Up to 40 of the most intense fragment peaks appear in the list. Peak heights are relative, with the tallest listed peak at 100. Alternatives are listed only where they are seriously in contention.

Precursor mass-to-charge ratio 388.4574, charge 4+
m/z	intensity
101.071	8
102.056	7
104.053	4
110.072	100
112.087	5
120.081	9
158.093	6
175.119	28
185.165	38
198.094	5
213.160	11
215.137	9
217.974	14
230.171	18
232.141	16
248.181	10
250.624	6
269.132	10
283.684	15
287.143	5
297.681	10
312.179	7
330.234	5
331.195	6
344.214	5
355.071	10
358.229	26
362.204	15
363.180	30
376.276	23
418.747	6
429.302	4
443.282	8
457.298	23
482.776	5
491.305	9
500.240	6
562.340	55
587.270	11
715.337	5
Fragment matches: y1 (175.119), y2 (232.141), y3 (363.180), y4 (500.240), y4++ (250.624), y5 (587.270), y6 (715.337), b1 (358.229), b2 (457.298), b3++ (297.681), b4++ (362.204), b5++ (418.747), b6++ (482.776), y1-NH3 (158.093), a1 (330.234), a2 (429.302), imm(Q) (101.071), imm(E) (102.056), imm(M) (104.053), imm(H) (110.072), imm(R-NH3) (112.087), cleaved tag (230.171)
Best hit: (+229.16)-QVHEIQSHMGR
Conf.: 99%
Calculated monoisotopic mass: 1549.7986 Da; Mass error: +1.2 ppm; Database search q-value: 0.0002; From protein: Golgi SNAP receptor complex member 2 (Gosr2, O35165); Taxon: Rattus norvegicus; Order not fixed by the main ion series: none

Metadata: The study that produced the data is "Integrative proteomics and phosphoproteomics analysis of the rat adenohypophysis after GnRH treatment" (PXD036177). The biological material was derived from Rattus norvegicus. Experimental condition: material: adenohypophysis; multiplexed conditions: negative control and GnRH (gonadorelin) treated. enzyme=trypsin. Mass spectrometer Q Exactive HF, fragmentation HCD.